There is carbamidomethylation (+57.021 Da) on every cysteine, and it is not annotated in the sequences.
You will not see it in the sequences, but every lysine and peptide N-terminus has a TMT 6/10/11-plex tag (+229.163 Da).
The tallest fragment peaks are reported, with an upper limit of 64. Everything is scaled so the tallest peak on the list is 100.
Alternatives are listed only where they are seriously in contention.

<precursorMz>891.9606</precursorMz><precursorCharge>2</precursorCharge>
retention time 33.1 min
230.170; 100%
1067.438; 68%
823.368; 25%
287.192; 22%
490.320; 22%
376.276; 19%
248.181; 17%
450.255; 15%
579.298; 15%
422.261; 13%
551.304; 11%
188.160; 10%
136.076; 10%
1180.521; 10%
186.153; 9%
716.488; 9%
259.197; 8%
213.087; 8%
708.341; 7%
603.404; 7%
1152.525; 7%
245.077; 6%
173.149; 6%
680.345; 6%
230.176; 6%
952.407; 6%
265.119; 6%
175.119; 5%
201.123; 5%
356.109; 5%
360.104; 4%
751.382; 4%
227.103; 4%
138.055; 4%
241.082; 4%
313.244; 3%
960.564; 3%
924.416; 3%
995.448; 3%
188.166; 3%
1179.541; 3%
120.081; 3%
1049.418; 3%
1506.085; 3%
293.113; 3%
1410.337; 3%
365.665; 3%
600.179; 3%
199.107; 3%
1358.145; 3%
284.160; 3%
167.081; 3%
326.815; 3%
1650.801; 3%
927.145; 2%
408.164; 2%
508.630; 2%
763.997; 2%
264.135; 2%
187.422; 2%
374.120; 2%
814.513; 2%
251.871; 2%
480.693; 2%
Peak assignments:
- 376.276: y1
- 490.320: y2
- 603.404: y3
- 716.488: y4
- 960.564: y6
- 287.192: b1
- 450.255: b2
- 579.298: b3
- 708.341: b4
- 823.368: b5
- 952.407: b6
- 1067.438: b7
- 1180.521: b8
- 1049.418: b7-H2O
- 259.197: a1
- 422.261: a2
- 551.304: a3
- 680.345: a4
- 924.416: a6
- 1152.525: a8
- 245.077: int ED
- 265.119: int YE-CO
- 293.113: int YE
- 356.109: int EED-H2O
- 360.104: int DED
- 374.120: int EED
- 136.076: Y immonium
- 230.170: cleaved tag
ID: GYEEDEDIINK
Reliability: 99%
Next best: none
Elemental formula: C72[13C]8H125N15[15N]2O28
Precursor error: -1.3 ppm
Share of listed intensity explained: 74%
From protein: Torsin-1A (Tor1a, Q68G38)
Location: 290-300
Species: Rattus norvegicus

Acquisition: Species of origin: Rattus norvegicus. Recorded for this sample: material: whole brain. Digestion was done with trypsin. The spectra come from Orbitrap Fusion, and fragmentation was by HCD.